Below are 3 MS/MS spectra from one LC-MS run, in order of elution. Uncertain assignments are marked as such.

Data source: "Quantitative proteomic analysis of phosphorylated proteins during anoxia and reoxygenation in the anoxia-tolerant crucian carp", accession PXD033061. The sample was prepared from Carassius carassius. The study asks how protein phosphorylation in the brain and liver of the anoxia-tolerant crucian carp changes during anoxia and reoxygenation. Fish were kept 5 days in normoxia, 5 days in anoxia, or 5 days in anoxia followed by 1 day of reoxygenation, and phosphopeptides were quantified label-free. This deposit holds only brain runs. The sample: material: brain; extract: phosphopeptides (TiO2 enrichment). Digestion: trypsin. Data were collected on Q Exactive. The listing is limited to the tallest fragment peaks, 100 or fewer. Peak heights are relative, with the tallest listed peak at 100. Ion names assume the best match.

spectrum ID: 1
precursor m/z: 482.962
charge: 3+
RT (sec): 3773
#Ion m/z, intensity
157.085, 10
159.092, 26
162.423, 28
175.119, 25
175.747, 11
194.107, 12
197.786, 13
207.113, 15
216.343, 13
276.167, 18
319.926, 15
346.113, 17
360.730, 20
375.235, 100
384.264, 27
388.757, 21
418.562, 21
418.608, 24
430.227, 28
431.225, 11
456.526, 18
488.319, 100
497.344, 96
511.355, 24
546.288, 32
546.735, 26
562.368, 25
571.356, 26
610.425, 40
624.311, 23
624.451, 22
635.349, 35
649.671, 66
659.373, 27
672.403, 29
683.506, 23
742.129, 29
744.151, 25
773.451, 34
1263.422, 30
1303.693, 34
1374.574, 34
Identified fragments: 175.119: y1 +R, 276.167: y2 +T, 375.235: y3 +V, 488.319: y4 +L, 635.349: y5 +M(ox), 384.264: b4, 497.344: b5 +I, 610.425: b6 +L, 571.356: y5-CH4SO, 672.403: y6-CH4SO, 773.451: y7-CH4SO
Best candidate: LK(me)GAILTTM(ox)LVTR
Est. probability: 0.85
Molecular formula: C64H119N17O18S
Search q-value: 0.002
Neutral mass: 1445.864 Da

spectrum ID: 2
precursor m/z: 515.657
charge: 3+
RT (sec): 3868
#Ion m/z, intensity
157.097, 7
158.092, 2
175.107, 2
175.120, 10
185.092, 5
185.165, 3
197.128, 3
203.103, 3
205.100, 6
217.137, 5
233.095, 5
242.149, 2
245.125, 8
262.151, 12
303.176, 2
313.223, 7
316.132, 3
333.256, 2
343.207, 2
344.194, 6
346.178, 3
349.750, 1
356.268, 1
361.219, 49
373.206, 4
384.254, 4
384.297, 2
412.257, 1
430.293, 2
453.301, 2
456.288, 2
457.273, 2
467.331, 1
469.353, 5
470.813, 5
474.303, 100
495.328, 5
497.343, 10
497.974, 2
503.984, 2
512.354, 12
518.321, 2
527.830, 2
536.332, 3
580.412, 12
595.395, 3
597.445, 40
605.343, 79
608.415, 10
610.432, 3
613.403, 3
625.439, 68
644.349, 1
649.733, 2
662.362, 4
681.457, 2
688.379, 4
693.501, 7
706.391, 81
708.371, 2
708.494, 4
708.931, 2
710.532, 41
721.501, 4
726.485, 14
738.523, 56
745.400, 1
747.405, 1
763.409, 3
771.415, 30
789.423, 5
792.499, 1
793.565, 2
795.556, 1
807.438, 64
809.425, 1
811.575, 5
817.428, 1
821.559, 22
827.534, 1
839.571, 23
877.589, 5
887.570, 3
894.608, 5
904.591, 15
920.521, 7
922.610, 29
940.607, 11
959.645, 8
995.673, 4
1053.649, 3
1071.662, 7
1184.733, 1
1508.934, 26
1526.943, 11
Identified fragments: 175.120: y1 +R, 262.151: y2 +S, 361.219: y3 +V, 474.303: y4 +L, 605.343: y5 +M, 303.176: y5²⁺, 706.391: y6 +T, 807.438: y7 +T, 920.521: y8 +L, 708.931: y13²⁺, 384.297: b3 +KLK(me), 512.354: b5 +GA, 625.439: b6 +I, 313.223: b6²⁺, 738.523: b7 +L, 839.571: b8 +T, 470.813: b9²⁺ +T, 1071.662: b10 +M, 536.332: b10²⁺, 1184.733: b11 +L, 158.092: y1-NH3, 245.125: y2-NH3, 343.207: y3-H2O, 344.194: y3-NH3, 456.288: y4-H2O, 457.273: y4-NH3, 688.379: y6-H2O, 789.423: y7-H2O, 495.328: b5-NH3, 608.415: b6-NH3, 721.501: b7-NH3, 821.559: b8-H2O, 922.610: b9-H2O, 1053.649: b10-H2O, 597.445: a6, 710.532: a7, 811.575: a8, 175.107: internal TT-CO, 185.092: internal TT-H2O, 203.103: internal TT, 205.100: internal TM-CO, 233.095: internal TM, 242.149: internal GAI, 346.178: internal TML
Best candidate: KLK(me)GAILTTMLVSR
Est. probability: 0.75
Could also be: K(me)LKGAILTTMLVSR (prob. 0.10)
Positional isomers that this scan does not fully resolve.
Neutral mass: 1543.949 Da

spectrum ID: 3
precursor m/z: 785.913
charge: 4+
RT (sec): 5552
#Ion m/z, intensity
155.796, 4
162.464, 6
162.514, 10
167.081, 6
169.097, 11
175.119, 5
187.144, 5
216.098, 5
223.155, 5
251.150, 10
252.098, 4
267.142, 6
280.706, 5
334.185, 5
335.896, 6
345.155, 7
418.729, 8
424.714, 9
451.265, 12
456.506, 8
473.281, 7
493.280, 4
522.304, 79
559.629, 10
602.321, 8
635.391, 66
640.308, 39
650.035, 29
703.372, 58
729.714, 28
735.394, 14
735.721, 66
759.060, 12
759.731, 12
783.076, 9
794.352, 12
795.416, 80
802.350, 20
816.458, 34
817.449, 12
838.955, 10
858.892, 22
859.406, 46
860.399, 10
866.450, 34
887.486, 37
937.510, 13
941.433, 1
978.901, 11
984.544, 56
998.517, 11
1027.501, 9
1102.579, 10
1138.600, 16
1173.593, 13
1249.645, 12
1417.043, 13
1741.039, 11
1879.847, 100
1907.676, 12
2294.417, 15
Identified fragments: 175.119: y1 +R, 451.265: y3 +YI, 522.304: y4 +A, 635.391: y5 +I, 795.416: y6 +C(cam), 866.450: y7 +A, 937.510: y8 +A, 1138.600: y20²⁺, 838.955: b15²⁺, 559.629: b15³⁺, 1102.579: b20²⁺, 735.394: b20³⁺, 759.060: b21³⁺ +A, 1173.593: b22²⁺ +A, 424.714: b8-NH3²⁺, 334.185: internal PVH
Best candidate: NSKPVHTTILN(deam)PHVHLIGEDAAC(cam)IAYIR
Est. probability: 0.60
Could also be: N(deam)SKPVHTTILNPHVHLIGEDAAC(cam)IAYIR (prob. 0.20)
Positional isomers that this scan does not fully resolve.
Neutral mass: 3139.623 Da